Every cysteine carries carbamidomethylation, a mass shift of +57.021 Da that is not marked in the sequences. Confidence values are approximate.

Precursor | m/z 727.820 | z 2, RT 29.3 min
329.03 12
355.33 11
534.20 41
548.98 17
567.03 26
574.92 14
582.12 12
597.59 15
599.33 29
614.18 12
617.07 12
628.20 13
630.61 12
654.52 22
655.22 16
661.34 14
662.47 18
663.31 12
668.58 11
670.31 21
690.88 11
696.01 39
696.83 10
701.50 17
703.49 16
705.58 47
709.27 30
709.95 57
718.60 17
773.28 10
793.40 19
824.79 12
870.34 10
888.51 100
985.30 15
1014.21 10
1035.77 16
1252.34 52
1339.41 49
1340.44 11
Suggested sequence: DGCSFPEKPSFSP (prob. 98%)
Elemental formula: C64H91N15O22S
Calculated monoisotopic mass: 1453.6184 Da
Share of listed intensity explained: 44%
Cleavages seen: 5 of 12
Measured neutral mass: 1453.625 Da
Fragment annotation:
* 534.20 = y5
* 548.98 = b5-H2O
* 567.03 = b5
* 662.47 = y6
* 670.31 = y12++ or b12++
* 718.60 = prec-H2O++
* 773.28 = y7-H2O
* 793.40 = b7
* 870.34 = y8-H2O
* 888.51 = y8
* 1252.34 = b11
* 1339.41 = y12
* 1340.44 = y12 iso1

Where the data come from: Biological source: Trypanosoma brucei. Conditions of this sample: material: cell lysate; treatment: affinity pull-down with TbUMSBP2 bait; extract: high-salt eluate, SDS-PAGE gel band, tryptic digest. Cleavage enzyme: trypsin. Note that the data were acquired on LTQ Orbitrap with CID fragmentation. Fragment m/z values are accurate only to about 0.5.